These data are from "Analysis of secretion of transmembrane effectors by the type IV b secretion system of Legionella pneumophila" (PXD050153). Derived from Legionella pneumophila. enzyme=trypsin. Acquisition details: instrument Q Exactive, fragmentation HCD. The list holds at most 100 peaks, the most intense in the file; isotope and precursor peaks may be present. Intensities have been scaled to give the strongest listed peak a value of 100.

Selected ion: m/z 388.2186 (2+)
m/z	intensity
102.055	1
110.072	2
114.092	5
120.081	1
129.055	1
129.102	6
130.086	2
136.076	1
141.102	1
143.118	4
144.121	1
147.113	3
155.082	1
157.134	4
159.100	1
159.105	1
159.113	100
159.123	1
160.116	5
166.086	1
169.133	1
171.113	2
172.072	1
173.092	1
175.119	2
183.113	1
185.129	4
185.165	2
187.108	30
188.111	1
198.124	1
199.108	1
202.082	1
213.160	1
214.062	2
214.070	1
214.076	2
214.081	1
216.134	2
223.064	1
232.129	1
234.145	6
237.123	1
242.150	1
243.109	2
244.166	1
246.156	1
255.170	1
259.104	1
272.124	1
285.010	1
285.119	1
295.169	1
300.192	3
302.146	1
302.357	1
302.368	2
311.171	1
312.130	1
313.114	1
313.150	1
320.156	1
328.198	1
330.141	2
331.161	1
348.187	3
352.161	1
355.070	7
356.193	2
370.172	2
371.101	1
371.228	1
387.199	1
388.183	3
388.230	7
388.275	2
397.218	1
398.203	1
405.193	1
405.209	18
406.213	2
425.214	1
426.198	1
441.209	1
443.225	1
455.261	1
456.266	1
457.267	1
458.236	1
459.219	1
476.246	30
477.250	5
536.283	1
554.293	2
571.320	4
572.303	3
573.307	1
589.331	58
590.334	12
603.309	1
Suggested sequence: SVLAGNSK
Estimated confidence: very strong, 99%
Modified residues: none; Calculated monoisotopic mass: 774.4236 Da; Backbone bonds with an ion: 6 of 7; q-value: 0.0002; Observed mass: 774.423 Da; Order not shown by the fragments: S1-V2
Fragment ions: 147.11 [y1], 234.15 [y2], 348.19 [y3], 405.21 [y4], 476.25 [y5], 589.33 [y6], 295.17 [y6(2+)], 187.11 [b2], 300.19 [b3], 371.23 [b4], 129.10 [y1-H2O], 130.09 [y1-NH3], 216.13 [y2-H2O], 331.16 [y3-NH3], 387.20 [y4-H2O], 458.24 [y5-H2O], 459.22 [y5-NH3], 571.32 [y6-H2O], 572.30 [y6-NH3], 159.11 [a2], 157.13 [internal-LA-CO], 172.07 [internal-GN], 185.13 [internal-LA], 185.17 [internal-VL-CO], 202.08 [internal-NS], 213.16 [internal-VL], 242.15 [internal-LAG], 243.11 [internal-AGN], 259.10 [internal-GNS], 330.14 [internal-AGNS], 356.19 [internal-LAGN], 160.12 [a2 M+1], 188.11 [b2 M+1], 406.21 [y4 M+1], 477.25 [y5 M+1], 573.31 [y6-NH3 M+1], 590.33 [y6 M+1]